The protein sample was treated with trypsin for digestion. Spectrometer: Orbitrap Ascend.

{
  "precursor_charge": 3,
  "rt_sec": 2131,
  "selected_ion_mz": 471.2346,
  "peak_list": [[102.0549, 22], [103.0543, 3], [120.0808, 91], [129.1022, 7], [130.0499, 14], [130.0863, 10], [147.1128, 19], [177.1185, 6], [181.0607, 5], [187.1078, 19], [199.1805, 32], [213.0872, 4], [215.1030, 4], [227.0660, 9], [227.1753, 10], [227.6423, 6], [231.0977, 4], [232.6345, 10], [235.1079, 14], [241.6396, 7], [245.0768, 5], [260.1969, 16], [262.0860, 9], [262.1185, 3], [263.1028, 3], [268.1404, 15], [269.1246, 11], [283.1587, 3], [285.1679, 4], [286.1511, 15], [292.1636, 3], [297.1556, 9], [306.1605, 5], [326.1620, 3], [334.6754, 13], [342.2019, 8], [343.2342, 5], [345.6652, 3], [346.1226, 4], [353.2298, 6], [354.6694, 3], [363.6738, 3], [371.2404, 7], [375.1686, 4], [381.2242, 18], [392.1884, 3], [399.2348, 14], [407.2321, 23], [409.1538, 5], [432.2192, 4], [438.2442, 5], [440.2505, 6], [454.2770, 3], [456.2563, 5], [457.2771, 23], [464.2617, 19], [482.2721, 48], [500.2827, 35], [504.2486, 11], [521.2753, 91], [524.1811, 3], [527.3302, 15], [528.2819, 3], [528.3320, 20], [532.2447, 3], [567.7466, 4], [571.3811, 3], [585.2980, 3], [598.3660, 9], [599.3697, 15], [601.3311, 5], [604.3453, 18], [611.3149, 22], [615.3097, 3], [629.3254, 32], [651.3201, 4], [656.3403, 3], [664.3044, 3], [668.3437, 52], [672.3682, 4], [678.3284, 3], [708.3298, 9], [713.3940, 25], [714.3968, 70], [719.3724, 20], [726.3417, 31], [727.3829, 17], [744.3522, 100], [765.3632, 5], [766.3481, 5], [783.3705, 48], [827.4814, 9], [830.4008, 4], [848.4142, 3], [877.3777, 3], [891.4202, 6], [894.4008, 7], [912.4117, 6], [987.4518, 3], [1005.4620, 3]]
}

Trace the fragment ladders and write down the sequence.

The 3+ precursor ion, m/z 471.2346, has neutral mass 1410.682 Da.

y ions, from the C-terminus, starting at water plus a proton (19.018):
y1 147.1128: +128.0950 = K
y2 260.1969: +113.0841 = L/I
y3 407.2321: +147.0352 = M(+15.99)
y4 521.2753: +114.0432 = N
y5 668.3437: +147.0684 = F
y6 783.3705: +115.0268 = D
y7 912.4117: +129.0412 = E
Subtracting the last y ion from MH+: 499.28 = a gap, left open

The b series is read from the N-terminus and starts from a proton (1.007):
b2 286.1511: +285.1438 = a gap consistent with E + R, or V + W
b3 399.2348: +113.0837 = L/I
b4 500.2827: +101.0479 = T
b5 629.3254: +129.0427 = E
b6 744.3522: +115.0268 = D
b7 891.4202: +147.0680 = F
b8 1005.4620: +114.0418 = N
From the end of the b ladder to the whole peptide (MH+, less water): 388.22 = a gap, left open

From these steps alone: [gap 285.1438]LTEDFNM[+15.9949]LK. L stands for leucine or isoleucine, which have the same mass.

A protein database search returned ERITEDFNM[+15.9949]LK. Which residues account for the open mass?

285.1438: ER, 285.144 by calculation
Whole peptide: calculated 1410.681 Da, measured 1410.682.

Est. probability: 0.99
Peak annotations:
- b6, 744.3522
- immonium F, 120.0808
- y4, 521.2753
- y5, 668.3437
- b4-H2O, 482.2721
- y6, 783.3705
- b4, 500.2827
- b5, 629.3254
- b6-H2O, 726.3417
- y3, 407.2321
- y4-CH4SO, 457.2771
- a1, 102.0549
- b5-H2O, 611.3149
- y6-CH4SO, 719.3724
- y1, 147.1128
- y5-CH4SO, 604.3453
- b3-H2O, 381.2242
- y2, 260.1969
- b2, 286.1511
- b2-H2O, 268.1404
- int(DF-CO), 235.1079
- b3, 399.2348
- y5^2+, 334.6754
- b2-NH3, 269.1246
- y4-NH3, 504.2486
- y1-NH3, 130.0863
- int(ED-H2O), 227.0660
- int(NM[+15.9949]), 262.0860
- b4-H2O^2+, 241.6396
- y1-H2O, 129.1022
- y7-H2O, 894.4008
- a3, 371.2404
- b7, 891.4202
- y7, 912.4117
- y3-CH4SO, 343.2342
- a5, 601.3311
- y6-H2O, 765.3632
- b5-H2O^2+, 306.1605
- int(ED), 245.0768
- y6-NH3, 766.3481
- int(FNM[+15.9949]), 409.1538
- b9-H2O^2+, 567.7466
- int(NM[+15.9949]L), 375.1686
- y5-NH3, 651.3201
- int(TE), 231.0977
- int(TED), 346.1226
- int(TE-H2O), 213.0872
- int(DFNM[+15.9949]), 524.1811
- int(FN), 262.1185
- b8, 1005.4620
- b6-H2O^2+, 363.6738
- y6^2+, 392.1884
- y7-CH4SO, 848.4142
- b8-H2O, 987.4518
- y5-NH3^2+, 326.1620
- int(DF), 263.1028